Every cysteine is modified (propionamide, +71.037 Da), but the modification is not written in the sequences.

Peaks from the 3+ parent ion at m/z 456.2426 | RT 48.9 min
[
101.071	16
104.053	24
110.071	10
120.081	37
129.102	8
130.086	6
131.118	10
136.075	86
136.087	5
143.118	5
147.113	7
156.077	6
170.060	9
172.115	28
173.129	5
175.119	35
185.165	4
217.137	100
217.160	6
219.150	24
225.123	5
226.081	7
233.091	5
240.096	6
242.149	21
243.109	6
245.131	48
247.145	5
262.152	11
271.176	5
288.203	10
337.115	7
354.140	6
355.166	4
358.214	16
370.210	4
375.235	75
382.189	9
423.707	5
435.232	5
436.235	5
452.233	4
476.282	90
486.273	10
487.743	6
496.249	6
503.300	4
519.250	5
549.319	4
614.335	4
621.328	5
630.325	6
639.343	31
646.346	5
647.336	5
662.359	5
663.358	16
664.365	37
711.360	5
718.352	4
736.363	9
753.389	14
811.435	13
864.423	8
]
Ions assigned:
175.12,y1 +R
288.20,y2 +L
375.24,y3 +S
476.28,y4 +T
639.34,y5 +Y
753.39,y6 +N
245.13,b2 +MI
358.21,b3 +L
486.27,b4 +Q
614.34,b5 +Q
271.18,y2-NH3
736.36,y6-NH3
864.42,y7-NH3
496.25,y8-H2O++
217.14,a2
242.15,int LQ
243.11,int QN
370.21,int LQQ
101.07,immonium Q
104.05,immonium M
136.08,immonium Y
Candidate sequences:
  MILQQNYTSLR, firm, 99%
Bonds covered: 9 of 10
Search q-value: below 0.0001
From protein: Acyl-coenzyme A synthetase ACSM1, mitochondrial (ACSM1, Q9BEA2)
Location: 323-333
Measured neutral mass: 1365.706 Da

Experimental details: Origin (species): Bos taurus. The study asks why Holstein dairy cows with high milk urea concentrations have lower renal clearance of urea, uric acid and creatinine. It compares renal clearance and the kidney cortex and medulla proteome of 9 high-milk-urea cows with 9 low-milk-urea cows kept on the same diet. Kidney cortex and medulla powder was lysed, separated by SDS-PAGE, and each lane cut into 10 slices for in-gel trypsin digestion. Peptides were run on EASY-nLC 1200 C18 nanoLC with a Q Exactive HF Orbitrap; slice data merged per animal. Conditions of this sample: strain: German Holstein; material: kidney cortex and medulla; medium: total mixed ration, 15% crude protein. Proteins were cut into peptides with trypsin. The spectra were recorded on Q Exactive HF.